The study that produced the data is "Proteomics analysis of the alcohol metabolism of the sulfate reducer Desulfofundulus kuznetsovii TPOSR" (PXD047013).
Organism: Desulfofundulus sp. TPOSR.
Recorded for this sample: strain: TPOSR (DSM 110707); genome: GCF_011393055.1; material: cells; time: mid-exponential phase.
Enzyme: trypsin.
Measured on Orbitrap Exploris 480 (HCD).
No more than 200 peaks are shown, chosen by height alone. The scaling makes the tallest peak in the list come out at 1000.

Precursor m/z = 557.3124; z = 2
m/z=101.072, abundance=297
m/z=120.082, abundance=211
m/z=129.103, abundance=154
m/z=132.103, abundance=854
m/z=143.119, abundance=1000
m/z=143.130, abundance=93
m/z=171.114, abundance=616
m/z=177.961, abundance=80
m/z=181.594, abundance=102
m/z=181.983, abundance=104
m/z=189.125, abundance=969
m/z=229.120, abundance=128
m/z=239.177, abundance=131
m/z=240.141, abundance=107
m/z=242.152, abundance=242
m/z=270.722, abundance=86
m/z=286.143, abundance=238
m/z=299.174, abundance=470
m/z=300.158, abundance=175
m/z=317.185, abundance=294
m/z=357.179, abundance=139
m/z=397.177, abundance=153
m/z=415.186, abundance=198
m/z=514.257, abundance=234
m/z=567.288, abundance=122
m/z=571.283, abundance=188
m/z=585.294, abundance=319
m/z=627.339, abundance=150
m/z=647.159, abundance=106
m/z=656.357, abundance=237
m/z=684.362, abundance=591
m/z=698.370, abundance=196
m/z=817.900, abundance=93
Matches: {"AVVEDGLIQGL": 0.99}
Modifications: none
Calculated monoisotopic mass: 1112.6077 Da
Bonds covered: 7 of 10
Protein: NADPH-dependent glutamate synthase beta chain (SAMN02745219_00284, A0A1M6B2G6)
Protein positions: 291-301
Precursor neutral mass: 1112.610 Da
Termini: one end was not made by the enzyme
Peak assignments:
immonium Q 101.072
y1+ 132.103
a2+ 143.119
b2+ 171.114
y2+ 189.125
internal VE 229.120
internal IQ 242.152
internal DGL 286.143
y3-H2O+ 299.174
y3-NH3+ 300.158
y3+ 317.185
internal EDGL 415.186
b5+ 514.257
b6+ 571.283
b7+ 684.362